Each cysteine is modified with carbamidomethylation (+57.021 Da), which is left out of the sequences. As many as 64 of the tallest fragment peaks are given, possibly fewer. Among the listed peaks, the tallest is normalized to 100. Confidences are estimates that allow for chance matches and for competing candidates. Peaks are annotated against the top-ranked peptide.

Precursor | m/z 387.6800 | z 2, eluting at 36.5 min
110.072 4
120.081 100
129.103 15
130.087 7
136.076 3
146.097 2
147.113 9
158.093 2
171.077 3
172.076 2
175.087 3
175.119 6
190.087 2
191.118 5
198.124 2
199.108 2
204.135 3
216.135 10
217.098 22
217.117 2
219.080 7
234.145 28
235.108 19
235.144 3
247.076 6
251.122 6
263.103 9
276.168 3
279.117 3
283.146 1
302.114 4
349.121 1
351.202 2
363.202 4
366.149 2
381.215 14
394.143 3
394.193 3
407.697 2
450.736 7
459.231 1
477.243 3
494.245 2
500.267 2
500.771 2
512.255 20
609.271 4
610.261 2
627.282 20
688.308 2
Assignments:
* 147.113 = y(1) +K
* 234.145 = y(2) +S
* 381.215 = y(3) +F
* 512.255 = y(4) +M
* 627.282 = y(5) +D
* 263.103 = b(2) +FD
* 394.143 = b(3) +M
* 129.103 = y(1)-H2O
* 130.087 = y(1)-NH3
* 216.135 = y(2)-H2O
* 217.117 = y(2)-NH3
* 363.202 = y(3)-H2O
* 494.245 = y(4)-H2O
* 609.271 = y(5)-H2O
* 610.261 = y(5)-NH3
* 235.108 = a(2)
* 366.149 = a(3)
* 219.080 = internal DM-CO
* 247.076 = internal DM
* 251.122 = internal MF-CO
* 279.117 = internal MF
* 120.081 = immonium F
Likeliest peptide: FDMFSK (confidence 0.99)
Formula: C36H51N7O10S
Mass error: +4.7 ppm
From protein: Phospholipid hydroperoxide glutathione peroxidase GPX4 (GPX4, P36969)
Protein's organism: Homo sapiens
Precursor neutral mass: 773.345 Da

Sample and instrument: Species of origin: Homo sapiens. Enzyme: trypsin. Fragmentation mode: HCD.